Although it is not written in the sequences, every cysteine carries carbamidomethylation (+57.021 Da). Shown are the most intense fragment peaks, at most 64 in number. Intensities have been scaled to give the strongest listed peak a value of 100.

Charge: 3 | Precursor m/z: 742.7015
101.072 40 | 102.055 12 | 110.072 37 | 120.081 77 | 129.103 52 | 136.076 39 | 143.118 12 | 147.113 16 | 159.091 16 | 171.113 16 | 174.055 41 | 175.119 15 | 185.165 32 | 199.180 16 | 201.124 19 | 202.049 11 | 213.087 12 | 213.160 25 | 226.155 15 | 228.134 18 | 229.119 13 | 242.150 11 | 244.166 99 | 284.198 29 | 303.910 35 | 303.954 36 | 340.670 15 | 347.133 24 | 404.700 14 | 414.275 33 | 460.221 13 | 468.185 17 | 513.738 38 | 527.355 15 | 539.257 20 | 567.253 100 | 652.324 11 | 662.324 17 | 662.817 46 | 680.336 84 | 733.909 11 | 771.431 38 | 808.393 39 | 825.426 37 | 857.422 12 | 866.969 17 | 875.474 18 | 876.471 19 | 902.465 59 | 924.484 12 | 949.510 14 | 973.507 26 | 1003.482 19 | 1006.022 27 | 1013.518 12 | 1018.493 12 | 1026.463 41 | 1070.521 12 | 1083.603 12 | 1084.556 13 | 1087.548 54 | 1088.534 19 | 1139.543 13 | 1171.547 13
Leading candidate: HTDNVIQW[Dioxidation]LNAMDEIGLPK (0.90)
Modifications: dioxidation on W8
Error: +1.8 ppm
Explained intensity: 66%
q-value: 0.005
Peaks accounted for: b(5) 567.25 | y(2) 244.17 | b(6) 680.34 | y(8) 902.47 | y(10) 1087.55 | y(1)-H2O 129.10 | b(11)++ 662.82 | b(8) 1026.46 | imm Q 101.07 | b(7) 808.39 | y(7) 771.43 | b(8)++ 513.74 | imm H 110.07 | y(4) 414.28 | int(VI-CO) 185.17 | int(IGL) 284.20 | y(9) 973.51 | int(VI) 213.16 | int(QW[Dioxidation]) 347.13 | a(5) 539.26 | int(LN) 228.13 | b(6)-H2O 662.32 | b(4) 468.19 | imm W 159.09 | y(1) 147.11 | int(IG) 171.11 | y(5) 527.36 | b(6)++ 340.67 | y(2)-H2O 226.16 | b(7)++ 404.70 | b(9) 1139.54 | int(IQW[Dioxidation]) 460.22 | y(10)-NH3 1070.52 | imm E 102.06 | int(IG-CO) 143.12 | int(IQ) 242.15

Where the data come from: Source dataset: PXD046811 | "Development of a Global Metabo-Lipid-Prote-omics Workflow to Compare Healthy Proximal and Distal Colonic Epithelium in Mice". Species sampled: Mus musculus. Sample conditions: genotype: wild type; health: healthy. Proteolysis: trypsin. MS2 spectra: HCD, acquired on Q Exactive HF-X.